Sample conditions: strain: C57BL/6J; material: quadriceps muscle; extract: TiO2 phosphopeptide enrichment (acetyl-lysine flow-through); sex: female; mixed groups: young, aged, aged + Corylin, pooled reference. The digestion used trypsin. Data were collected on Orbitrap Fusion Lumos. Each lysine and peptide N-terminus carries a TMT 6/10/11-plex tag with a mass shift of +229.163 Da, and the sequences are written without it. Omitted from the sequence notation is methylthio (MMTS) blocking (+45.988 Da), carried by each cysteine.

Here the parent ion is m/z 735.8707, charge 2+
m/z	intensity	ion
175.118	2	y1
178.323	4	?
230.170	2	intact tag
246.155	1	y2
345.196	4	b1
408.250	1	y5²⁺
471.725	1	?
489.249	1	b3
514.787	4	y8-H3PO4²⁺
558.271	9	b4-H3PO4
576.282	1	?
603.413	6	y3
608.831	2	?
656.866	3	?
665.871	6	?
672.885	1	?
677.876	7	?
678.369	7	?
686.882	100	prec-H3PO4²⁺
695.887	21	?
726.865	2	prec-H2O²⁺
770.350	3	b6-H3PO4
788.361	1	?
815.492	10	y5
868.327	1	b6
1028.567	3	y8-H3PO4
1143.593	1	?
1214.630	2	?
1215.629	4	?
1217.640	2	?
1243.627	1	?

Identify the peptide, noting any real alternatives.
1. DSGS(ph)PDKAR | 98%

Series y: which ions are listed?
y1, y2, y3 and y5.